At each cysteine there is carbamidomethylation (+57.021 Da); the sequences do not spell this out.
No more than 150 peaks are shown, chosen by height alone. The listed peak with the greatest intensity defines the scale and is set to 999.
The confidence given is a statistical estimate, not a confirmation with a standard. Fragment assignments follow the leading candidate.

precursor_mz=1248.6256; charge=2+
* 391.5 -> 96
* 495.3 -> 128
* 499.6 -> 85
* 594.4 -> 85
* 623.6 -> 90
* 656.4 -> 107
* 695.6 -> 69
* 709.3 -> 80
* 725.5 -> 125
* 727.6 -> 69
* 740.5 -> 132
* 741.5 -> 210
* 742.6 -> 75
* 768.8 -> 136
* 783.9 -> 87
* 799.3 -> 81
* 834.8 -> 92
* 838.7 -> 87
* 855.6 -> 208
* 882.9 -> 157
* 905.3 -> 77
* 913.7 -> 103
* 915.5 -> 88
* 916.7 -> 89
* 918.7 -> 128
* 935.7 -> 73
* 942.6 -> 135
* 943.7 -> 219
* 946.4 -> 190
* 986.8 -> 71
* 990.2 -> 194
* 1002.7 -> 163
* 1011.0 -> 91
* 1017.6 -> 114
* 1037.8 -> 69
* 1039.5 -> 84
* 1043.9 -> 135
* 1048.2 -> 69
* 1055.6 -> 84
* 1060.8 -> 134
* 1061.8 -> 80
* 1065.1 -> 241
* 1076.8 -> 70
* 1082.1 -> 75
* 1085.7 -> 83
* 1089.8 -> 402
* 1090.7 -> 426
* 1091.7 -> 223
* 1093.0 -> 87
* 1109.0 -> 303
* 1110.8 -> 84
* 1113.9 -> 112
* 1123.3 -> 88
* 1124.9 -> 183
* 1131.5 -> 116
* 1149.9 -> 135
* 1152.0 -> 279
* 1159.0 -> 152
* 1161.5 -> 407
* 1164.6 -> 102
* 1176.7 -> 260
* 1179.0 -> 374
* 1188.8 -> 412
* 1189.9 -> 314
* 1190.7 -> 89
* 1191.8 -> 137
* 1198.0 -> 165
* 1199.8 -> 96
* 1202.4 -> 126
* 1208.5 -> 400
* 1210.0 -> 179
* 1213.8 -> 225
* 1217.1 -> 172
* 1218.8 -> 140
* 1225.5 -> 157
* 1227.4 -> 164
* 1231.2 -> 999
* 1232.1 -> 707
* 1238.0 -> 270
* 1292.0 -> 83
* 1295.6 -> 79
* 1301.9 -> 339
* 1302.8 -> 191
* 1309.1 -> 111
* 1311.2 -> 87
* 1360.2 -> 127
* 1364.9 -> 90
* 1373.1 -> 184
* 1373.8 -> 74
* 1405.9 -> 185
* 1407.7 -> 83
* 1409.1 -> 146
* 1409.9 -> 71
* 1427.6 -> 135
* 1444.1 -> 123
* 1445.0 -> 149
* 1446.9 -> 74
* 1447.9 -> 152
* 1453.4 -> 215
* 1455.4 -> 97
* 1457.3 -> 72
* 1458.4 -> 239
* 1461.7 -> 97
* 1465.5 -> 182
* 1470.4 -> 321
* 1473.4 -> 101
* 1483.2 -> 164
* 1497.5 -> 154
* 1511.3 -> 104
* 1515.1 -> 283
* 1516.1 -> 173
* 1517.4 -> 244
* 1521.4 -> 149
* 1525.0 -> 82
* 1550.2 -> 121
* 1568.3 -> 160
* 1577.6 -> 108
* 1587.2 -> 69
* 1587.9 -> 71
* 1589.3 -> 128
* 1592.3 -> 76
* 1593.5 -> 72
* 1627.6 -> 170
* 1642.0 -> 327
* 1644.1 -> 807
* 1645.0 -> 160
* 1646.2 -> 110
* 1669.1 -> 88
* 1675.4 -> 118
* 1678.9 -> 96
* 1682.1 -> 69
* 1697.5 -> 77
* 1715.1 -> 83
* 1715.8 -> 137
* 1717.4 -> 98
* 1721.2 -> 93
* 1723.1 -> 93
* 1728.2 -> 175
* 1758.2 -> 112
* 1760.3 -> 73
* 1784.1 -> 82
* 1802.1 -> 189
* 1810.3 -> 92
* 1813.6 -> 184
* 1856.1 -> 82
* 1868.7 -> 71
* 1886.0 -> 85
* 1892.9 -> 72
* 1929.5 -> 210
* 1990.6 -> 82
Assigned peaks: y6 740.5; y7 +D 855.6; y8 +S 942.6; y9 +F 1089.8; y10 +V 1188.8; y11 +L 1301.9; y12 +A 1373.1; y13 +A 1444.1; y14 +A 1515.1; y19 1856.1; b14 1124.9; b16 +AL 1309.1; b19 +VFS 1642.0; b7-H2O 623.6; b8-NH3 695.6; y10 M+1 1189.9; y11 M+1 1302.8; y14 M+1 1516.1
Candidate sequences: {"GDIVANAAAAGAAAALVFSDPFDYAK": 0.90}
PTMs: none
Calculated mass: 2495.2333 Da
Precursor mass error: +1.4 ppm
Bond coverage: 10 of 25
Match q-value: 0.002
Source protein: Uncharacterized protein AMP1B-2 (AMP1B-2, D8RA58)
Residues: 200-225
Precursor neutral mass: 2495.237 Da
Order not shown by the fragments: G1-A7, A8-A12, P21-K26

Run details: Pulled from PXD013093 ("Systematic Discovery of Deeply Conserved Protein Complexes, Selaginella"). This sample is of Selaginella moellendorffii origin. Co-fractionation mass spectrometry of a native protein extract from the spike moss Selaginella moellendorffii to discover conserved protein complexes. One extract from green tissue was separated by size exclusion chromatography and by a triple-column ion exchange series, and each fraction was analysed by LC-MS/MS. Conditions of this sample: run type: fraction series; material: green tissue; extract: native protein extract, size exclusion chromatography; fraction: SEC fraction 33. Digestion: trypsin. The instrument in this experiment was Orbitrap Fusion Lumos. MS2 resolution: low (0.5 m/z tolerance).